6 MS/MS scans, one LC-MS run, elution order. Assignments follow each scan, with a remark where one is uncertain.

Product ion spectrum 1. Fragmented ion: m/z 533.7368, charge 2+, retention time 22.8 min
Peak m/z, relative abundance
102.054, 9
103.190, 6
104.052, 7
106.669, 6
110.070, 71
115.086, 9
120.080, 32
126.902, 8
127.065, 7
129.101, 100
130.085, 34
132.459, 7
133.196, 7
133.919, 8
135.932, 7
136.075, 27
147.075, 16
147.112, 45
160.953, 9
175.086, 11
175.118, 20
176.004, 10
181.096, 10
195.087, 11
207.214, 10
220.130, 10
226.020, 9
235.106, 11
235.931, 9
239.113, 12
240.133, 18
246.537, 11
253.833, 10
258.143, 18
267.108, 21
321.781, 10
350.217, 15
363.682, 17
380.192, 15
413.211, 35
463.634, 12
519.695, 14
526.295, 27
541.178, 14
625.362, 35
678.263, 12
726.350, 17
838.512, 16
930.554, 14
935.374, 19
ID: no confident match

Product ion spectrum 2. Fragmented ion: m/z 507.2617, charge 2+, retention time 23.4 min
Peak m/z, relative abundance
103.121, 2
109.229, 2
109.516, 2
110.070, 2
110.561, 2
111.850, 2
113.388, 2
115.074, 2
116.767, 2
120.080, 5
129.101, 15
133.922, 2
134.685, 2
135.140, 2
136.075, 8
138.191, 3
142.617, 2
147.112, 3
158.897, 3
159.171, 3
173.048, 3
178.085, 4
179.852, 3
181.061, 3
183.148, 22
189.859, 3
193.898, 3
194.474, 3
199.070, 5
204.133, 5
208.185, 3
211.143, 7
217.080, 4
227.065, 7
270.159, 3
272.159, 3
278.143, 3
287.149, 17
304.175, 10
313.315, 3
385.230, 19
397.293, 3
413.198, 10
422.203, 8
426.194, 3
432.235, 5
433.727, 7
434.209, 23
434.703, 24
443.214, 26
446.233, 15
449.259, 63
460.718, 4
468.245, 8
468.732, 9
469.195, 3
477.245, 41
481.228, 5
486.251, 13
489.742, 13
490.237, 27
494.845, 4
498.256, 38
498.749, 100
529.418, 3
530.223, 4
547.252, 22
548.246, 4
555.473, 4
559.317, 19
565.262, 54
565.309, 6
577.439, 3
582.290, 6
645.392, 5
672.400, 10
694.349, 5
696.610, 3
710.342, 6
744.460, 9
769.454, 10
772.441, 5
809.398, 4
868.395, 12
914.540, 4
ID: EDPIINQGK [80%] / another sequence or form [20%]
Peak assignments:
ion	m/z
y1	147.112
y2	204.133
y4	446.233
y5	559.317
y6	672.400
y7	769.454
y7²⁺	385.230
y1-H2O	129.101
b2-H2O	227.065
a2	217.080
parent-H2O²⁺	498.256
parent-NH3²⁺	498.749

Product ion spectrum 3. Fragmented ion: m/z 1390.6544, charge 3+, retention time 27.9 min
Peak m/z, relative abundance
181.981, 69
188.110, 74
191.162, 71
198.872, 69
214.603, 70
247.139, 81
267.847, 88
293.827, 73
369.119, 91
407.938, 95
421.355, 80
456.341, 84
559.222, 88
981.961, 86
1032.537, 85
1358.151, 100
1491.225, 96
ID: unknown

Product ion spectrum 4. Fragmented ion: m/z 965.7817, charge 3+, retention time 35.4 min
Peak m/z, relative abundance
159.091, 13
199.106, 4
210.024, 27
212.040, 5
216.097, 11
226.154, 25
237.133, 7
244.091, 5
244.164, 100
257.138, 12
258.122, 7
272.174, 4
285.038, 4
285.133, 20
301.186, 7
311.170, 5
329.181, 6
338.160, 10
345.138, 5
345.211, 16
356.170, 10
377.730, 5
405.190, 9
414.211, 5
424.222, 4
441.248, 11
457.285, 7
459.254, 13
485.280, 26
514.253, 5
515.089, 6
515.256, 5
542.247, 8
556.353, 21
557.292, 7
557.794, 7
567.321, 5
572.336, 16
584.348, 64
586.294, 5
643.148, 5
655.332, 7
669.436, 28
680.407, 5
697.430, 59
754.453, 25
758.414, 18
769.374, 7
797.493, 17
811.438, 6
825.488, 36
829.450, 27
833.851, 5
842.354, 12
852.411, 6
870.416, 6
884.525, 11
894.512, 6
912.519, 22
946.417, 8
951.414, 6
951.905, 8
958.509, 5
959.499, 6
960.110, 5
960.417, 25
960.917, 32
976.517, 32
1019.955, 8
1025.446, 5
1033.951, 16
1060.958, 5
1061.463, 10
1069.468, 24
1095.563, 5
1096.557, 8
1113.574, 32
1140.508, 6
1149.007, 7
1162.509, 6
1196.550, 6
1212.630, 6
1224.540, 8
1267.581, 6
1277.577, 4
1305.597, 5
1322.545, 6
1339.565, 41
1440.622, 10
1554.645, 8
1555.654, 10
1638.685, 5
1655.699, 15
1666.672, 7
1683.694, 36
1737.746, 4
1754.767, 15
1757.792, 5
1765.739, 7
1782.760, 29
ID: unassigned

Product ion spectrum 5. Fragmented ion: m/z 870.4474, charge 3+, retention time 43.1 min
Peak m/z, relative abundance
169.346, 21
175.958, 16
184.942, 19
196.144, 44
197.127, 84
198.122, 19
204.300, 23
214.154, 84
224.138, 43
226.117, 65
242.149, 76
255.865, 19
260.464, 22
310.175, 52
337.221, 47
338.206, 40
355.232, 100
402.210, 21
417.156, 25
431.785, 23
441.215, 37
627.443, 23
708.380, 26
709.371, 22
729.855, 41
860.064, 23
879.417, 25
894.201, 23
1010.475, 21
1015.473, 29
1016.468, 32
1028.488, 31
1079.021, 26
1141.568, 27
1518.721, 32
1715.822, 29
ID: QLLVPQGFAHGFSVISETASVMYK [90%]
Chemical formula: C120H185N29O34S | Calculated monoisotopic mass: 2608.3359 Da | Protein's organism: Flavobacterium johnsoniae
Peak assignments:
ion	m/z
y2	310.175
y3	441.215
y9	1015.473
b2	242.149
b3	355.232
b2-H2O	224.138
b3-H2O	337.221
b3-NH3	338.206
a2	214.154
int(VP)	197.127
int(PQ-CO)	198.122
int(PQ)	226.117
y9+i	1016.468

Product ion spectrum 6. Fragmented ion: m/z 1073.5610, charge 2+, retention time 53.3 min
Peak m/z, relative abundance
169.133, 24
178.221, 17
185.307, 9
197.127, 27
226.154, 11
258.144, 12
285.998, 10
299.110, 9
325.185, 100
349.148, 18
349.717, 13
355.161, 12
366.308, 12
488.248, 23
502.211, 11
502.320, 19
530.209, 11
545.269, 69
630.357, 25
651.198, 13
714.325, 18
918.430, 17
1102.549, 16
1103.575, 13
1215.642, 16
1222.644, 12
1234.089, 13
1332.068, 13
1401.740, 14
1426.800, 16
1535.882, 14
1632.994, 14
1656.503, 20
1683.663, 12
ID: no reliable match

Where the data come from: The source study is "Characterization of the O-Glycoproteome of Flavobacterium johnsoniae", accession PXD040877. Sample source (organism): Flavobacterium johnsoniae UW101. The sample: strain: UW101; material: soluble fraction; extract: SDS-PAGE gel bands, trypsin digest. Digest: trypsin. What were the spectra measured on? Orbitrap Fusion Lumos.